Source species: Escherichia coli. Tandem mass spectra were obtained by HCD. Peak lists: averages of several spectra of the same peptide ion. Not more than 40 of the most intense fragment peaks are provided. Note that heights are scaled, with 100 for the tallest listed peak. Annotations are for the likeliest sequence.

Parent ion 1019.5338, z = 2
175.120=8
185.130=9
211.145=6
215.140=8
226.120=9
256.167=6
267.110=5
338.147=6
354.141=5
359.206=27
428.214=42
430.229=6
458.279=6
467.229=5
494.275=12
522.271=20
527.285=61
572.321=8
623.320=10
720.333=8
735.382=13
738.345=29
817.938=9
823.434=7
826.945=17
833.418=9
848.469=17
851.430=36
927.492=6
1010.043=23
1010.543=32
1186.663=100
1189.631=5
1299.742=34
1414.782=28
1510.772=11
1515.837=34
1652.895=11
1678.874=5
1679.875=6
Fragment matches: b8 = 851.43, prec-H2O++ = 1010.54, b7 = 738.35, y3 = 359.21, b5 = 522.27, y7 = 848.47, y6 = 735.38, a5 = 494.28, b6 = 623.32, b8-H2O = 833.42, b2 = 185.13, y5 = 572.32, y1 = 175.12, b7-H2O = 720.33, a8 = 823.43, b15 = 1679.88, b3 = 256.17, int. AEH = 338.15, y4 = 458.28, int. HTD = 354.14, int. HTDL = 467.23
Call: AIAEHTDLPQ[Deamidated]ILYNVPSR
Probability: 0.85
Other possibilities: AIAEHTDLPQILYN[Deamidated]VPSR, probability 0.15
Localization is not certain.
Modified residues: deamidation on Q10
Formula: C91H144N24O29
Calculated mass: 2037.0531 Da
Cleavages seen: 12 of 17
From protein: 4-hydroxy-tetrahydrodipicolinate synthase (dapA, P0A6L2)
Position in protein: 121-138